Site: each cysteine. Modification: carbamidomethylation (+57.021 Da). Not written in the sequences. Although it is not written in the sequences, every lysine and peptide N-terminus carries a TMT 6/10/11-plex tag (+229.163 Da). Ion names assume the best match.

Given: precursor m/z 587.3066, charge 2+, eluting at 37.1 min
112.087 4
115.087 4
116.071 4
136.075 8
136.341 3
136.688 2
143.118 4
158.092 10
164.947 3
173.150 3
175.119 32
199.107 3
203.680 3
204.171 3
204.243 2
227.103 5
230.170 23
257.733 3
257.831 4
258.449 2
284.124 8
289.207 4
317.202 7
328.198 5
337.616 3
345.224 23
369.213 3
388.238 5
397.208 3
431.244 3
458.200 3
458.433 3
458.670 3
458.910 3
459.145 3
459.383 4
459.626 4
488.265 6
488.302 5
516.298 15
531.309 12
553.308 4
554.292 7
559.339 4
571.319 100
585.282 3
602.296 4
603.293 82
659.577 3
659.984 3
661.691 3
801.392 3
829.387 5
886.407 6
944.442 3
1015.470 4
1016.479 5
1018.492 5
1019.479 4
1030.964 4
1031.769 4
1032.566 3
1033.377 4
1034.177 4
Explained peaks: 112.087 (immonium R-NH3) | 158.092 (y1-NH3+) | 175.119 (y1+) | 199.107 (internal-PE-CO) | 227.103 (internal-PE) | 230.170 (cleaved tag) | 284.124 (internal-PEG) | 289.207 (a1+) | 317.202 (b1+) | 328.198 (y3-NH3+) | 345.224 (y3+) | 397.208 (internal-PEGL) | 431.244 (b3+) | 488.265 (b4+) | 553.308 (y5-H2O+) | 554.292 (y5-NH3+) | 571.319 (y5+) | 585.282 (b5-H2O+) | 603.293 (b5+) | 801.392 (a7+) | 829.387 (b7+) | 886.407 (b8+)
Proposed sequence: SGGGDPEGLR [near certain]
Modified residues: only the fixed ones
Theoretical neutral mass: 1172.5989 Da
Intensity explained: 67%
Backbone bonds with an ion: 7 of 9
From protein: Monofunctional C1-tetrahydrofolate synthase, mitochondrial (Mthfd1l, Q3V3R1)
Residues: 38-47
Measured neutral mass: 1172.599 Da
Termini: one end was not made by the enzyme
Order not fixed by the main ion series: P6-E7

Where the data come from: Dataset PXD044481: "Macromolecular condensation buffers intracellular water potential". In terms of species, the sample is from Mus musculus. The sample: material: primary lung fibroblasts; tmt channels: control, hypoosmotic, hyperosmotic, low temperature, high temperature (duplicates) mixed in one run. The digestion used trypsin. Tandem mass spectra were obtained on Q Exactive by means of HCD fragmentation.